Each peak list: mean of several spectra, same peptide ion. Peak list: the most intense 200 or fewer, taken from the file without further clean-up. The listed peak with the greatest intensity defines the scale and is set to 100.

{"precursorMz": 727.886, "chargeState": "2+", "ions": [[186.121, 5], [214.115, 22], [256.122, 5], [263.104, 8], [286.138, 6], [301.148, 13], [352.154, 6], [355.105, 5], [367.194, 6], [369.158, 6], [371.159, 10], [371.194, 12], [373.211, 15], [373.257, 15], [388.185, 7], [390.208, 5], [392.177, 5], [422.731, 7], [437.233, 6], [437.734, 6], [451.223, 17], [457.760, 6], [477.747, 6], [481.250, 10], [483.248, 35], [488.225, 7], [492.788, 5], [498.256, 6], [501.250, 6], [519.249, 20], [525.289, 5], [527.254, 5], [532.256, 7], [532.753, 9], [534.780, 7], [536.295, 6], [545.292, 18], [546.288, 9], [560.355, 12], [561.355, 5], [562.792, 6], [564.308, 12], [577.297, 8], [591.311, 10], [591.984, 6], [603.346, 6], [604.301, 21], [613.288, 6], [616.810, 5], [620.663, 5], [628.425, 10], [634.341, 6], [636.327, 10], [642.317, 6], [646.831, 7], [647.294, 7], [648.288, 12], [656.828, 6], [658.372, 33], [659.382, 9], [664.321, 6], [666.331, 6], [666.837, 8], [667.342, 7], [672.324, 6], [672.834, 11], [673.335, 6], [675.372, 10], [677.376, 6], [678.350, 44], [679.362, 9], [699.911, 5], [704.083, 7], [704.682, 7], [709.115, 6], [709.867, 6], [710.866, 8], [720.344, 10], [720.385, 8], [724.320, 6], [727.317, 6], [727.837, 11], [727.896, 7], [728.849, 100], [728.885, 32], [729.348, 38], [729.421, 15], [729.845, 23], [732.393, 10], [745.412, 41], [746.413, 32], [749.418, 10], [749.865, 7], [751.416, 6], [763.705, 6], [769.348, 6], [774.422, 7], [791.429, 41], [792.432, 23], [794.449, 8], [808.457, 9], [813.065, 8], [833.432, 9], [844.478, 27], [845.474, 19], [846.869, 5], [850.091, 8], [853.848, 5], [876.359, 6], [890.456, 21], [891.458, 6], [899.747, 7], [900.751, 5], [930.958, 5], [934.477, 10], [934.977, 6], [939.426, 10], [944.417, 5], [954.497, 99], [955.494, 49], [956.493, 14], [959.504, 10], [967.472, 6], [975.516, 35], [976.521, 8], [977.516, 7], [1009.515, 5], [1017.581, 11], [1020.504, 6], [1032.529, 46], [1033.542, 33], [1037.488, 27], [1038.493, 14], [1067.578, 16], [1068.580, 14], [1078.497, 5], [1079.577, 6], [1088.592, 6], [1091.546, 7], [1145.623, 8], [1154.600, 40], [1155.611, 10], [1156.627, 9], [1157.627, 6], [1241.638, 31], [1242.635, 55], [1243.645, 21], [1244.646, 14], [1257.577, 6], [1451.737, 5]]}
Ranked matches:
1) NVSSIYINLFER: 0.99
Calculated mass: 1453.7565 Da
Share of listed intensity explained: 29%
Fragment matches: 186.121 [a2], 214.115 [b2], 301.148 [b3], 371.159 [b4-NH3], 388.185 [b4], 451.223 [y3], 477.747 [y7++], 483.248 [b5-H2O], 501.250 [b5], 525.289 [y8-H2O++], 546.288 [y4-H2O], 564.308 [y4], 636.327 [a6], 647.294 [b6-NH3], 664.321 [b6], 678.350 [y5], 679.362 [y5 13C], 791.429 [y6], 792.432 [y6 13C], 954.497 [y7], 955.494 [y7 13C], 956.493 [y7 13C2], 1067.578 [y8], 1068.580 [y8 13C], 1154.600 [y9], 1155.611 [y9 13C], 1156.627 [y9 13C2], 1157.627 [y9 13C3], 1241.638 [y10]

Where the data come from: Material from Zea mays was analysed. Dissociation method: CID.